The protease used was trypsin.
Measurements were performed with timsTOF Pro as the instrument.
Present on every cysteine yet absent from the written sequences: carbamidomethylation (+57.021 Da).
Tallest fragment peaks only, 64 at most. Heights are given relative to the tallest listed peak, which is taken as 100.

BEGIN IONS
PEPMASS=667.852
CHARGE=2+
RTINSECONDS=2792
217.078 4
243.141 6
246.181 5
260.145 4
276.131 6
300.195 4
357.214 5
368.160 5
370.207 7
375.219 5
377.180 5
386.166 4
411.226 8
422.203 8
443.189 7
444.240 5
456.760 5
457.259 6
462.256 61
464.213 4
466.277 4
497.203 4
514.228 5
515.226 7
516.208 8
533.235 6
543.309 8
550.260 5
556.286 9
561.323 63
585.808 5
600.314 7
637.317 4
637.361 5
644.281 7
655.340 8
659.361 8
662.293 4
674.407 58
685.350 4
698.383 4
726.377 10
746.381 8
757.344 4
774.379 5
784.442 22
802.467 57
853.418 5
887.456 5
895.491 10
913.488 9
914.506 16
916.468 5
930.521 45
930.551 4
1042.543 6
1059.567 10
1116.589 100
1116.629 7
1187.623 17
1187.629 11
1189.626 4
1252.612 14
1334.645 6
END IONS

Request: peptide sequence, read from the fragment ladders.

The 2+ precursor ion, m/z 667.852, has neutral mass 1333.689 Da.

y ions: C-terminus first, starting mass water plus a proton (19.018):
y2 246.181: +227.163 = perhaps K + V (order unknown)
y3 375.219: +129.038 = E
y4 462.256: +87.037 = S
y5 561.323: +99.067 = V
y6 674.407: +113.084 = L/I
y7 802.467: +128.060 = Q
y8 930.521: +128.054 = Q
y9 1059.567: +129.046 = E
y10 1116.589: +57.022 = G
y11 1187.629: +71.040 = A
From the final y ion to the whole peptide (MH+): 147.07 = F

Reading from the N-terminal end, the b series starts at a proton (1.007):
b 276.131: +275.124 = perhaps F + Q, or K + M(+15.99) (order unknown)
b 533.235: +257.104 = perhaps A + W, or E + Q (order unknown)
b 774.379: +241.144 = perhaps L/I + Q (order unknown)

Combined: FAGEQQLVSE[227.163 Da]. These steps give only the mass of each gap. Leu and Ile weigh the same, so both are written L.

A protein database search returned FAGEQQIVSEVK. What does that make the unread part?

VK weighs 227.163, for the gap of 227.163.
Its calculated mass is 1333.688 Da, and the precursor gives 1333.689.

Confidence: 0.99
Ion assignments: 246.181 (y2); 375.219 (y3); 462.256 (y4); 561.323 (y5); 674.407 (y6); 802.467 (y7); 930.521 (y8); 1059.567 (y9); 1116.589 (y10); 1187.629 (y11); 276.131 (b3); 533.235 (b5); 774.379 (b7); 357.214 (y3-H2O); 543.309 (y5-H2O); 456.760 (y8-H2O++); 1042.543 (y9-NH3); 585.808 (y11-NH3++); 515.226 (b5-H2O); 516.208 (b5-NH3); 757.344 (b7-NH3); 746.381 (a7); 370.207 (internal QQI); 386.166 (internal EQQ); 443.189 (internal GEQQ)